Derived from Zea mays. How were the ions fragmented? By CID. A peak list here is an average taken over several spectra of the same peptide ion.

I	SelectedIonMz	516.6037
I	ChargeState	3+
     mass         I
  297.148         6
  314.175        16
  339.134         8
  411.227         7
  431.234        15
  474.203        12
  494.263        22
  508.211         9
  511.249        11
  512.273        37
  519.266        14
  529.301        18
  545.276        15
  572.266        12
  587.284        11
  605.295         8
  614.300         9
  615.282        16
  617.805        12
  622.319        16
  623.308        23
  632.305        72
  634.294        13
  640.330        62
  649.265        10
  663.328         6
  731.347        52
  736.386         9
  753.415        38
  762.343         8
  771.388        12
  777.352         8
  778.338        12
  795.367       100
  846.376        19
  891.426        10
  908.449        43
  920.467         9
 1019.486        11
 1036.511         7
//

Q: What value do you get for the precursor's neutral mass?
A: Computed: 1546.789 Da. Method: (m/z − 1.00728) × 3.

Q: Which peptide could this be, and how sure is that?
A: KGQPTQLYSNHFK
Match probability: 0.99
Other candidates: none

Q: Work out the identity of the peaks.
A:
- 431.234: y3
- 545.276: y4
- 632.305: y5
- 795.367: y6
- 908.449: y7
- 1036.511: y8
- 617.805: y10²⁺
- 314.175: b3
- 411.227: b4
- 512.273: b5
- 640.330: b6
- 753.415: b7
- 614.300: y5-H2O
- 615.282: y5-NH3
- 777.352: y6-H2O
- 778.338: y6-NH3
- 891.426: y7-NH3
- 1019.486: y8-NH3
- 297.148: b3-NH3
- 494.263: b5-H2O
- 622.319: b6-H2O
- 623.308: b6-NH3
- 736.386: b7-NH3
- 339.134: int SNH

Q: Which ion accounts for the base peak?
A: The m/z 795.367 peak is y6, meaning the last 6 residues (YSNHFK), charge 1+.

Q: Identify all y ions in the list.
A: y3, y4, y5, y6, y7, y8 and y10.

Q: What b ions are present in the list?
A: b3, b4, b5, b6 and b7.

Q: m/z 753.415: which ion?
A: m/z 753.415 is b7: the first 7 residues (KGQPTQL), charge 1+.